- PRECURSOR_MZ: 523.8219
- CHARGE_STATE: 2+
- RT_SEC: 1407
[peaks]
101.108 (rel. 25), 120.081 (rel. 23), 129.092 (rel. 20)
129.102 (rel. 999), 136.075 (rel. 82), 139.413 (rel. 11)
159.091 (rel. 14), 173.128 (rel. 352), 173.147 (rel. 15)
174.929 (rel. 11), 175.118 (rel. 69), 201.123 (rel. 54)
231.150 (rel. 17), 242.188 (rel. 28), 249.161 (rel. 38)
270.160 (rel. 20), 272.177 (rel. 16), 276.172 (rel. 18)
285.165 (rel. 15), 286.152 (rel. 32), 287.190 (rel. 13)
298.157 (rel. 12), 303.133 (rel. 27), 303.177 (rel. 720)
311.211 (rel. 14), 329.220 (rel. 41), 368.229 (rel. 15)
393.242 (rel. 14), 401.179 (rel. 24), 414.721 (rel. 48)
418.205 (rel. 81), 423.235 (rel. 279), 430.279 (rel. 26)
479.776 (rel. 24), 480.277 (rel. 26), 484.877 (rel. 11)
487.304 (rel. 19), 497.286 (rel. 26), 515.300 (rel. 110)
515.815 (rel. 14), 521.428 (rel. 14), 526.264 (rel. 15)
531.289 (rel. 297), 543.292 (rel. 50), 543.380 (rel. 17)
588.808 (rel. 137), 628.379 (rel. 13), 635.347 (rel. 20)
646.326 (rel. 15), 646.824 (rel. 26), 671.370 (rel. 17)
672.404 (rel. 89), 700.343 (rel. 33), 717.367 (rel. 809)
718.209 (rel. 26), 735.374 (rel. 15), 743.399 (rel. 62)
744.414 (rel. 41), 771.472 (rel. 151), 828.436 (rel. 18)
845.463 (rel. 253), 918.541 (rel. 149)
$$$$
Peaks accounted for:
* 101.108 = a1
* 120.081 = F immonium
* 175.118 = y1
* 276.172 = b2
* 430.279 = y4
* 671.370 = b6-17
* 672.404 = y6
* 771.472 = y7
* 918.541 = y8
Peptide call: KFVEIALAR, probable
Modified residues: none | Formula: C49H83N13O12 | Monoisotopic mass: 1045.6284 Da | Error: +0.8 ppm | Share of listed intensity explained: 10% | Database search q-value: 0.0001 | Protein match: Glycosyl transferase family 51 (Amuc_2122, B2UPQ3) | Protein's organism: Akkermansia muciniphila | Observed mass: 1045.629 Da | Order taken from the database: E4-I5, A6-A8
Likely also present: SLKWLDQR/2 at m/z 523.29, with b2 201.123, y2 303.177, b3 329.220, y3 418.205, b4 515.300, y4 531.289, b5 628.379, y5 717.367, y6 845.463

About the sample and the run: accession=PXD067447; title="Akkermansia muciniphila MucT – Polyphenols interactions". Sampled organism(s): Akkermansia muciniphila ATCC BAA-835. Experimental condition: strain: MucT (ATCC BAA-835); material: cells; medium: basal medium; treatment: vehicle control; time: 12 h. The protease here was trypsin. Instrument used: Orbitrap Exploris 480. Fragmentation used: HCD.